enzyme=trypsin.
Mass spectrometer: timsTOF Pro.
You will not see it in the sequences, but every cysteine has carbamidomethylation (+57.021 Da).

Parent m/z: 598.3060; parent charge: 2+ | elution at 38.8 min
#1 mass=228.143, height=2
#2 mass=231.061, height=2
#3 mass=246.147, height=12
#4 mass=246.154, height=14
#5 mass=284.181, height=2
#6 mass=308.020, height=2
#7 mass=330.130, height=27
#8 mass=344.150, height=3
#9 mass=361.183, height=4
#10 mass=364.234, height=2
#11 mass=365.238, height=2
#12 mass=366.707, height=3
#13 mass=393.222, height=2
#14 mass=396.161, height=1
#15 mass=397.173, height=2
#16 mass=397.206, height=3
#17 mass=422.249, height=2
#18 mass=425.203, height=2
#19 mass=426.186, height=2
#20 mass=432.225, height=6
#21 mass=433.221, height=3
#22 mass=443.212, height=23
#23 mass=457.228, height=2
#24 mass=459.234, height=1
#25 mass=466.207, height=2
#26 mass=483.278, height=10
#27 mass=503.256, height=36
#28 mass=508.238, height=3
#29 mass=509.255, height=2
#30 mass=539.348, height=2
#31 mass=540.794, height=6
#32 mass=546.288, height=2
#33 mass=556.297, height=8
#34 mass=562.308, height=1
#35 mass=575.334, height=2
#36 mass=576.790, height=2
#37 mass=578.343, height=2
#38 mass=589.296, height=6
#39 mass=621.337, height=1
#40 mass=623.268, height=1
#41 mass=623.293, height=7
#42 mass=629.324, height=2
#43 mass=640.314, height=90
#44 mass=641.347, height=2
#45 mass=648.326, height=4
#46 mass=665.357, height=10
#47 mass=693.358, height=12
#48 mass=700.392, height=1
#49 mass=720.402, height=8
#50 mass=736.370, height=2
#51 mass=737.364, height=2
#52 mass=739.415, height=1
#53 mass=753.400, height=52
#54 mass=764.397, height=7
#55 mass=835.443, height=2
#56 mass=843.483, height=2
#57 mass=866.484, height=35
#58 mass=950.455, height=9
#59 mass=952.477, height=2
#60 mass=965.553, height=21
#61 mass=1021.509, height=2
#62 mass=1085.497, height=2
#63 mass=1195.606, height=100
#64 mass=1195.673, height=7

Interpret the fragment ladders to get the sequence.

Precursor: m/z 598.3060; charge: 2+; neutral mass: 1194.597 Da.

y ladder, starting at 19.018 for water plus a proton, read from the C-terminus:
y2 246.154: +227.136 = tentatively A + R, or L/I + N, or Q + V, order unknown
y3 361.183: +115.029 = D
y4 432.225: +71.042 = A
y5 503.256: +71.031 = A
y6 640.314: +137.058 = H
y7 753.400: +113.086 = L/I
y8 866.484: +113.084 = L/I
y9 965.553: +99.069 = V
The last y ion falls 230.05 short of MH+, which corresponds to a gap consistent with D + D

Start at 1.007 (a proton) and follow the b series from the N-terminus:
b2 231.061: +230.054 = a gap consistent with D + D
b3 330.130: +99.069 = V
b4 443.212: +113.082 = L/I
b5 556.297: +113.085 = L/I
b6 693.358: +137.061 = H
b7 764.397: +71.039 = A
b8 835.443: +71.046 = A
b9 950.455: +115.012 = D
b10 1021.509: +71.054 = A
Step from the final b ion to the whole peptide (MH+ - H2O): 156.09 = R

So far the sequence reads {230.054}VLLHAADAR, with masses in place of the unread parts. Read L as L or I.

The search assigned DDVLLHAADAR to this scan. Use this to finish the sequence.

Gap 230.054 -> DD (230.054)
Whole peptide: calculated 1194.599 Da, measured 1194.597.

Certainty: near certain, 99%
Peak identities:
246.154 → y2 +AR
361.183 → y3 +D
432.225 → y4 +A
503.256 → y5 +A
640.314 → y6 +H
753.400 → y7 +L
866.484 → y8 +L
965.553 → y9 +V
483.278 → y9 2+
540.794 → y10 2+ +D
231.061 → b2 +DD
330.130 → b3 +V
443.212 → b4 +L
556.297 → b5 +L
693.358 → b6 +H
764.397 → b7 +A
835.443 → b8 +A
950.455 → b9 +D
1021.509 → b10 +A
623.293 → y6-NH3
736.370 → y7-NH3
425.203 → b4-H2O
665.357 → a6
589.296 → prec-H2O 2+
1195.606 → prec
364.234 → int(LLH)
393.222 → int(LHAA)